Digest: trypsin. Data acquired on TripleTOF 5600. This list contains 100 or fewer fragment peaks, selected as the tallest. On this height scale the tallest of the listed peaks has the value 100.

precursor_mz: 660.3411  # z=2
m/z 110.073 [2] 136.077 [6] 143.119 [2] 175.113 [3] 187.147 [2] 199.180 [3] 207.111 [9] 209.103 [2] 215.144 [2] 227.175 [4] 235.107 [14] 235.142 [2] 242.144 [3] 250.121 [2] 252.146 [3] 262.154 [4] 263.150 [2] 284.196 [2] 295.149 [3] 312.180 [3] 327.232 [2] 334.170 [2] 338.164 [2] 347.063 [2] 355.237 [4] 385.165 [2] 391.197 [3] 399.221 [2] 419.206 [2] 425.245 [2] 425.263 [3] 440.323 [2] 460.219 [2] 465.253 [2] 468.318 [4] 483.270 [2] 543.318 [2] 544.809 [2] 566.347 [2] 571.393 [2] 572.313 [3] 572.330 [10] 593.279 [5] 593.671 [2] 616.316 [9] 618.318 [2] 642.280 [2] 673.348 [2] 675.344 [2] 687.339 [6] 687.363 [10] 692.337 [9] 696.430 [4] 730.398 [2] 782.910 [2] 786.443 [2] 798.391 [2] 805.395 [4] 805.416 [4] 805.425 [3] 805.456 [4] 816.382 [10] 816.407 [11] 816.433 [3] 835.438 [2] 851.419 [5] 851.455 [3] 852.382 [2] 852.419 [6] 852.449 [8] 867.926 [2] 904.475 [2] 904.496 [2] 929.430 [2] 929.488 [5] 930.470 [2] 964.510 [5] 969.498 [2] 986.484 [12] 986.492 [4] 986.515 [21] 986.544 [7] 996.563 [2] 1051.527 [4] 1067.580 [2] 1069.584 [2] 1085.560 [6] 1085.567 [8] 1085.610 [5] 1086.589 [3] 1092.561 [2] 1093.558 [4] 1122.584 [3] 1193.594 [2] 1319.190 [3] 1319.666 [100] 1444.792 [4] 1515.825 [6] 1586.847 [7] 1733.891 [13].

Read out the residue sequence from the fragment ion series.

The precursor at m/z 660.3411 with charge 2+ has a neutral mass of 1318.668 Da.

Take water plus a proton (19.018) as the start and read the y series from the C-terminus:
y2 312.180: +293.162 = tentatively H + R, order unknown
y3 425.263: +113.083 = L/I
y4 572.330: +147.067 = F
y5 687.363: +115.033 = D
y6 816.407: +129.044 = E
y7 929.488: +113.081 = L/I
y8 986.515: +57.027 = G
y9 1085.567: +99.052 = V
Mass difference, last y ion to MH+: 234.11 = tentatively A + Y, or F + S, or H + P, order unknown

b series read N-terminus first; origin at a proton (1.007):
b2 235.107: +234.100 = tentatively A + Y, or F + S, or H + P, order unknown
b3 334.170: +99.063 = V
b4 391.197: +57.027 = G

That gives <gap 234.100>VGLEDFL<gap 293.162>; these steps do not settle the rest. L = Leu or Ile.

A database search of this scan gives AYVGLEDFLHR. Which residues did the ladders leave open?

234.100: AY, 234.100 by calculation
293.162: HR, 293.160 by calculation
Whole peptide: calculated 1318.667 Da, measured 1318.668.

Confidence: very high, 99%
Ion assignments: 110.073 = H immonium, 136.077 = Y immonium, 207.111 = a2, 235.107 = b2, 295.149 = y2-NH3, 312.180 = y2, 334.170 = b3, 391.197 = b4, 425.263 = y3, 465.253 = y7++, 572.330 = y4, 616.316 = y10-NH3++, 687.363 = y5, 798.391 = y6-H2O, 816.407 = y6, 929.488 = y7, 969.498 = y8-NH3, 986.515 = y8, 1067.580 = y9-H2O, 1085.567 = y9